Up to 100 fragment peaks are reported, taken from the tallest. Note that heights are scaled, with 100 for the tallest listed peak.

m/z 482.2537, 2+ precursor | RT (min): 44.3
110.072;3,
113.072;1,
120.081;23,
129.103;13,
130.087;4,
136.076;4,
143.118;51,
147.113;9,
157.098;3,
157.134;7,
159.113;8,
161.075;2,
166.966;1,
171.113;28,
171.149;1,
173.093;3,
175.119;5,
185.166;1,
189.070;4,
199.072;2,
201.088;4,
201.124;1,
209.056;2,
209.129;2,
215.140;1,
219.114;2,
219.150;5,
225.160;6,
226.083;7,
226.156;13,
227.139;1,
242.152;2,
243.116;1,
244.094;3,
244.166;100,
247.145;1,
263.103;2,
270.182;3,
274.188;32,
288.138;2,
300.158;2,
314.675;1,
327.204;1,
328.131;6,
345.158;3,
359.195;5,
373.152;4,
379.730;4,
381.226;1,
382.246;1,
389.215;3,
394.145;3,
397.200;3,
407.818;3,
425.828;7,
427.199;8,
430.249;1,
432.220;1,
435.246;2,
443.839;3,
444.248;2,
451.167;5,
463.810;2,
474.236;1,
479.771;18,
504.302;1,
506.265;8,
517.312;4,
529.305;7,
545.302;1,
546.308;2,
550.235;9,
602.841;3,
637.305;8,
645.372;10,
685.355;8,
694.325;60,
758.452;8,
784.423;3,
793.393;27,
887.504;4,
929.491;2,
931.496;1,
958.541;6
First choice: GLVGMFDPK
Match probability: 0.99
Monoisotopic mass: 962.4895 Da
Measured neutral mass: 962.493 Da
Residues whose order the peaks leave open: G1-L2
Fragment annotation: 120.08 = imm. F | 129.10 = y1-H2O | 130.09 = y1-NH3 | 143.12 = a2 | 147.11 = y1 | 157.10 = VG internal | 161.08 = GM-CO internal | 171.11 = b2 | 189.07 = GM internal | 226.16 = y2-H2O | 227.14 = y2-NH3 | 244.17 = y2 | 263.10 = FD internal | 270.18 = b3 | 288.14 = VGM internal | 327.20 = b4 | 359.20 = y3 | 394.15 = MFD internal | 397.20 = y7(2+) | 451.17 = GMFD internal | 506.27 = y4 | 637.31 = y5 | 694.33 = y6 | 793.39 = y7

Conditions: The sample comes from Homo sapiens. MS2 fragmentation method: HCD.